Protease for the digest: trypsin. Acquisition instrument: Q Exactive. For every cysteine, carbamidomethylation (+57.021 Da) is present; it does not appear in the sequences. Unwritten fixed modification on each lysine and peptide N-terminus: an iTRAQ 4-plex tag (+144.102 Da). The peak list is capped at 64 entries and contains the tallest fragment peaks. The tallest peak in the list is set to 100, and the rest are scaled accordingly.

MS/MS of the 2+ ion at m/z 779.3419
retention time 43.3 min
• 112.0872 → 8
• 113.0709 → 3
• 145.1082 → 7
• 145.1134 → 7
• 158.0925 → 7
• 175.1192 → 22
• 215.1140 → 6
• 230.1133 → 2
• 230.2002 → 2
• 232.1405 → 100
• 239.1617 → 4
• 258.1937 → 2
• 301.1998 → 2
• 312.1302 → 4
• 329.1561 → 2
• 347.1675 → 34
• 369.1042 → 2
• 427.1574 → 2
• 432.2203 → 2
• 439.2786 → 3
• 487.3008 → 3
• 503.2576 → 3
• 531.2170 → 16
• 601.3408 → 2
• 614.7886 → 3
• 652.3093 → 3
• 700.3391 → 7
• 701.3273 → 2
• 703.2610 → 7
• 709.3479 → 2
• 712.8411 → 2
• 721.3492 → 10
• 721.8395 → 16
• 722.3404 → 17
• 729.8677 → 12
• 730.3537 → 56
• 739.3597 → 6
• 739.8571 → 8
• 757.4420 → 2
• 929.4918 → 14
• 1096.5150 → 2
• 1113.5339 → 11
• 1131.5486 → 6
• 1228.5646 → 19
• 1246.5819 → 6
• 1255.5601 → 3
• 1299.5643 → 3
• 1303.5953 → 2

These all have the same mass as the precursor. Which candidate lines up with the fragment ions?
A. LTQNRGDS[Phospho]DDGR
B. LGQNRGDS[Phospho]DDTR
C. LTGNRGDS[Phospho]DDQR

A (LTQNRGDS[Phospho]DDGR). Matched b and y fragment ions: 8 for A, 2 for B and 2 for C.

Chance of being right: 99%
Assignments: 232.1405 [y2], 730.3537 [precursor-H3PO4++], 347.1675 [y3], 175.1192 [y1], 1228.5646 [b10-H3PO4], 531.2170 [y5-H3PO4], 929.4918 [b7], 1113.5339 [b9-H3PO4], 112.0872 [R-NH3 immonium], 145.1082 [cleaved tag], 158.0925 [y1-NH3], 703.2610 [y7-H3PO4], 215.1140 [y2-NH3], 487.3008 [b3], 614.7886 [b10-H3PO4++], 757.4420 [b5], 329.1561 [y3-H2O], 601.3408 [b4], 258.1937 [b1], 230.2002 [a1], 230.1133 [internal TQ]